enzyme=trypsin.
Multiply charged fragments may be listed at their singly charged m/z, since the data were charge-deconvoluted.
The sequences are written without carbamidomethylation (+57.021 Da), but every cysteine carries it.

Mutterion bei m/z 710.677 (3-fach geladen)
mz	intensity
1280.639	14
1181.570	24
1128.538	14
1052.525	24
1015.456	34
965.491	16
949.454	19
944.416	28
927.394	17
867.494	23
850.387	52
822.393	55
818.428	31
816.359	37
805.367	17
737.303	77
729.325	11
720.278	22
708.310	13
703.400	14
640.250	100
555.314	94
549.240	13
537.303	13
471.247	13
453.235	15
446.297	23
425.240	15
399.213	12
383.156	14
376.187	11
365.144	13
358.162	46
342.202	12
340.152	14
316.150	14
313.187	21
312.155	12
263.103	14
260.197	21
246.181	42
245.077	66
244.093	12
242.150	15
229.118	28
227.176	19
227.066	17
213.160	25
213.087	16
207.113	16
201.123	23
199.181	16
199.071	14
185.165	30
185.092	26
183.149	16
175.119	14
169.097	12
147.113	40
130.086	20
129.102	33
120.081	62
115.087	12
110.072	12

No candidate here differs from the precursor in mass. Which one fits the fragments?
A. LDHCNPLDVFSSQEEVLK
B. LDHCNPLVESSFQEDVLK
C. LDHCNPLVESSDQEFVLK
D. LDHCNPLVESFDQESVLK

Answer: D (LDHCNPLVESFDQESVLK).

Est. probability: 99%
Fragment ions: 110.072 Imm-H, 120.081 Imm-F, 129.102 y1-H2O, 130.086 y1-NH3, 147.113 y1, 201.123 a2, 229.118 b2, 260.197 y2, 316.150 internal-VES, 342.202 internal-LVE, 446.297 y4, 640.250 b5, 703.400 y6, 720.278 b6-NH3, 737.303 b6, 818.428 y7, 822.393 a7, 850.387 b7, 949.454 b8, 965.491 y8, 1052.525 y9, 1181.570 y10, 1280.639 y11